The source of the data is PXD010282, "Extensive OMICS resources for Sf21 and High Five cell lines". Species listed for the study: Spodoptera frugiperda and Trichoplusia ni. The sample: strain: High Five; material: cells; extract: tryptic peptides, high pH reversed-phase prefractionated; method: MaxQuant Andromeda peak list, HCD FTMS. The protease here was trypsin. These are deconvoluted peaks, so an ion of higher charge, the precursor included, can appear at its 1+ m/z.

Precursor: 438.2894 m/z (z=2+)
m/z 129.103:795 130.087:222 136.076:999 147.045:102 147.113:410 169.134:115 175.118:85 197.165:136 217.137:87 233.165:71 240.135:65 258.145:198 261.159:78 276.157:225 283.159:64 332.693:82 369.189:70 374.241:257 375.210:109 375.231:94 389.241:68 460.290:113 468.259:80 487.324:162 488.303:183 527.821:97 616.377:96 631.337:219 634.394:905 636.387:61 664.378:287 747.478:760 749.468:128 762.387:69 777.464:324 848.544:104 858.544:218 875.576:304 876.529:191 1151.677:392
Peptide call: KLFIGGIK
Assignment confidence: secure
Modifications: none
Chemical formula: C43H74N10O9
Calculated mass: 874.5640 Da
Precursor mass error: +0.3 ppm
Backbone bonds with an ion: 6 of 7
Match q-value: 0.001
Peak annotations: y6 634.394 | y1-H2O 129.103 | y7 747.478 | y1 147.113 | precursor 875.576 | y4 374.241 | y1-NH3 130.087 | y5 487.324 | b6 616.377